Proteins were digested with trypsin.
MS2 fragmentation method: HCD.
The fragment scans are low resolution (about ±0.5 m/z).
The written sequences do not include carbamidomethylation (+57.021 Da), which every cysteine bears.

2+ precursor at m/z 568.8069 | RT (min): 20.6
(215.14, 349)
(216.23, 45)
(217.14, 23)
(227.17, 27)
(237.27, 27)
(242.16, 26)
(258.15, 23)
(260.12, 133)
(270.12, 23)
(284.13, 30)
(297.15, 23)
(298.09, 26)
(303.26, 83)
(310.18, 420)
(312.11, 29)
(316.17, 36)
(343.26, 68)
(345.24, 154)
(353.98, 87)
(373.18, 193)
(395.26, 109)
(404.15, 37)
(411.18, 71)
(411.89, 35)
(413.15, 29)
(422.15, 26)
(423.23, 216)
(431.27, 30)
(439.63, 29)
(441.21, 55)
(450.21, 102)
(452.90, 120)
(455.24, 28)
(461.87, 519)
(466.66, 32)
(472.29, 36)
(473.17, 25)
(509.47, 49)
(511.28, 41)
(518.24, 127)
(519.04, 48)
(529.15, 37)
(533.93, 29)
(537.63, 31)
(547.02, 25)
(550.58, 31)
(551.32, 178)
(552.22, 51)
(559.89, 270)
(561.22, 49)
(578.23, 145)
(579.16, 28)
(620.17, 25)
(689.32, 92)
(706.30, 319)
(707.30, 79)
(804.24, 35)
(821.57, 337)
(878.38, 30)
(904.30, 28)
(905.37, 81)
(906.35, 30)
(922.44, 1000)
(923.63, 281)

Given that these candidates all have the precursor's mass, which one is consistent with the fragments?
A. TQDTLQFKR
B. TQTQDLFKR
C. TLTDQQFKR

Option: C; peptide: TLTDQQFKR. Matching the b and y ions to the spectrum gives 5 for A, 4 for B and 13 for C.

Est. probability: 99%
Matched peaks: [(215.14, "b2"), (298.09, "b3-H2O"), (303.26, "y2"), (316.17, "b3"), (353.98, "y5++"), (413.15, "b4-H2O"), (431.27, "b4"), (450.21, "y3"), (452.90, "y7-H2O++"), (461.87, "y7++"), (518.24, "y8++"), (559.89, "precursor-H2O++"), (578.23, "y4"), (579.16, "y4 M+1"), (689.32, "y5-NH3"), (706.30, "y5"), (707.30, "y5 M+1"), (821.57, "y6"), (905.37, "y7-NH3"), (906.35, "y7-NH3 M+1"), (922.44, "y7"), (923.63, "y7 M+1")]